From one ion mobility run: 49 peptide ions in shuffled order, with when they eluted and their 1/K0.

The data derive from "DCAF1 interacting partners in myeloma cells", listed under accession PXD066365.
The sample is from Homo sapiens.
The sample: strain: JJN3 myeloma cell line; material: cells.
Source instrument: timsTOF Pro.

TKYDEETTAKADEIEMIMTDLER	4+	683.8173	98.2	0.931
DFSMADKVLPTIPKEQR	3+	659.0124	79.5	0.922
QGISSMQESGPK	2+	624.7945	38.6	0.877
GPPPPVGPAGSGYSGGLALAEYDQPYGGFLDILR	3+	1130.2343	112.7	1.118
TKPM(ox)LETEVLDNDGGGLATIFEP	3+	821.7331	104.8	0.929
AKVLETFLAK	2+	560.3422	59.2	0.863
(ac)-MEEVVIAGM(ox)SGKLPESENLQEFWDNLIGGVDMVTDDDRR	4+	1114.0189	118.8	1.171
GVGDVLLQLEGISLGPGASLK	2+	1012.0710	112.3	1.187
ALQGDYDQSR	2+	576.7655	34.1	0.854
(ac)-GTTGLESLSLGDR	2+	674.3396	87.5	0.950
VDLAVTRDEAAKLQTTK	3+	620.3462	57.6	0.902
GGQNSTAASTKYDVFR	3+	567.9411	48.2	0.843
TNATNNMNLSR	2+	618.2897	36.3	0.879
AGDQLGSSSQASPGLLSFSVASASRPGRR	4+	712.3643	75.8	0.938
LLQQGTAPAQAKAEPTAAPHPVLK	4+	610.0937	53.0	0.892
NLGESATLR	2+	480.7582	39.9	0.813
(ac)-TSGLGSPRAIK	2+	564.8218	41.1	0.906
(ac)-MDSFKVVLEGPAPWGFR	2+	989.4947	111.4	1.205
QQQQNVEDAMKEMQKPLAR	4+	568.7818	65.8	0.840
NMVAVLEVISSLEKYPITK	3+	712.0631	112.3	0.865
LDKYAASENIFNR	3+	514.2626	59.2	0.773
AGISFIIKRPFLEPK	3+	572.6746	81.9	0.839
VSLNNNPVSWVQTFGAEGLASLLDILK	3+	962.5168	119.2	1.146
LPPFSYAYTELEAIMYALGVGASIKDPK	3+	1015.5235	118.9	1.225
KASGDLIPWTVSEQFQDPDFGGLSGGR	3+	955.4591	101.9	0.984
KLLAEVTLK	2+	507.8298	53.5	0.847
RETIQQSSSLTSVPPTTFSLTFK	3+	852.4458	91.3	0.958
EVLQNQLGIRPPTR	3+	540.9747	62.5	0.842
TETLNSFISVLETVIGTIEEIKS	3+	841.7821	119.3	1.049
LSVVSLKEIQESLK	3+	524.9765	89.0	0.829
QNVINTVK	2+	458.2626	83.5	0.790
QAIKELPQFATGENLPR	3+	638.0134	74.7	0.851
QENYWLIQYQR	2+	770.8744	83.0	0.990
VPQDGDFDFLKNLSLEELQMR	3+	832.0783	108.6	0.927
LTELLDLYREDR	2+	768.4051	82.5	1.033
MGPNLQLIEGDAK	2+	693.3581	78.2	0.957
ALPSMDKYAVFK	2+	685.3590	73.2	0.984
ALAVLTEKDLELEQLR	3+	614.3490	89.4	0.876
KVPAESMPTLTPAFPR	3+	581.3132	77.6	0.842
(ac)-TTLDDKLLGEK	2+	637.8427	72.6	0.933
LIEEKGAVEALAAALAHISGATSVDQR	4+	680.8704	107.6	0.951
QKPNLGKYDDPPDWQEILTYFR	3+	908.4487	104.2	0.963
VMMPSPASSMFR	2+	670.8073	81.4	0.924
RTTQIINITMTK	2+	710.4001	57.8	0.984
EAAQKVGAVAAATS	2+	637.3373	39.6	0.888
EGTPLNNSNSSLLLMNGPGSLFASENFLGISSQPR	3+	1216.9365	113.3	1.133
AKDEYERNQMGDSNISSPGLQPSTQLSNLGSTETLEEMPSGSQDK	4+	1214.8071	87.4	1.006
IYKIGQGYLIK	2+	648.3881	64.6	0.954
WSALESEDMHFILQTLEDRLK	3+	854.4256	110.1	1.063